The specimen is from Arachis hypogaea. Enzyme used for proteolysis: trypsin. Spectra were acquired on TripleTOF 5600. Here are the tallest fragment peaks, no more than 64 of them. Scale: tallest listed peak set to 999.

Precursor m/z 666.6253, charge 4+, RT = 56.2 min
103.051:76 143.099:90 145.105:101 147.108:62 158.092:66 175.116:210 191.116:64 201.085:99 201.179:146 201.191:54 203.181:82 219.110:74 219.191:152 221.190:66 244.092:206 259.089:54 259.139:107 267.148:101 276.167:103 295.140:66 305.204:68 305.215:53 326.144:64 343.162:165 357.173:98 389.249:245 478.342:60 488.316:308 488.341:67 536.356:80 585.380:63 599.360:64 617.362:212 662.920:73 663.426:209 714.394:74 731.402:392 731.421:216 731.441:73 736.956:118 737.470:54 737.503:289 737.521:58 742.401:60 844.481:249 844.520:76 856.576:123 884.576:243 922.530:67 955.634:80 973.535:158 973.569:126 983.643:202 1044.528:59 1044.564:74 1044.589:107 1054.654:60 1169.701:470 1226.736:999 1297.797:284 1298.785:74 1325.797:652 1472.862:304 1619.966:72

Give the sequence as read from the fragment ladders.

Neutral mass 2662.472 Da (precursor m/z 666.6253, 4+).

y series from the C-terminal end, starting value H2O + H+ (19.018):
y1 175.116: +156.098 = R
y2 276.167: +101.051 = T
y3 389.249: +113.082 = L/I
y4 488.316: +99.067 = V
y5 617.362: +129.046 = E
y6 731.402: +114.040 = N
y7 844.481: +113.079 = L/I
y8 973.535: +129.054 = E
y9 1044.564: +71.029 = A
The gap from the last y ion to the whole peptide (MH+) is 1618.92, which corresponds to a gap of unknown composition

b ions in order from the N-terminus, measured from a proton (1.007):
b1 737.521: +736.514 = K(+304.21) with the terminal +304.21
b2 884.576: +147.055 = F
b3 983.643: +99.067 = V
b5 1169.701: +186.058 = a gap that fits A + D, or E + G (order open)
b6 1226.736: +57.035 = G
b7 1325.797: +99.061 = V
b8 1472.862: +147.065 = F

Across the two ladders, b 1472.862 to the complement of y 1044.564: 147.06 = F

So far the sequence reads [+304.2054]-K[+304.2054]FV<gap 186.058>GVFFAELNEVLTR, with masses in place of the unread parts. Each L may be isoleucine.

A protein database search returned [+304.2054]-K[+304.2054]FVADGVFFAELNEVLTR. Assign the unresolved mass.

AD accounts for the 186.058 gap (calc. 186.064).
Total: 2662.494 Da calculated, 2662.472 Da from the precursor.

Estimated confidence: high, 99%
Annotated peaks: 175.116 (y_1); 276.167 (y_2); 389.249 (y_3); 488.316 (y_4); 617.362 (y_5); 731.402 (y_6); 844.481 (y_7); 973.535 (y_8); 1044.564 (y_9); 737.521 (b_1); 884.576 (b_2); 983.643 (b_3); 1169.701 (b_5); 1226.736 (b_6); 1325.797 (b_7); 1472.862 (b_8); 1619.966 (b_9); 158.092 (y_1-NH3); 259.139 (y_2-NH3); 599.360 (y_5-H2O); 856.576 (a_2); 1297.797 (a_7); 191.116 (internal-FA-CO); 201.085 (internal-AE); 219.110 (internal-FA); 244.092 (internal-NE); 267.148 (internal-FF-CO); 295.140 (internal-FF); 343.162 (internal-NEV); 357.173 (internal-ELN)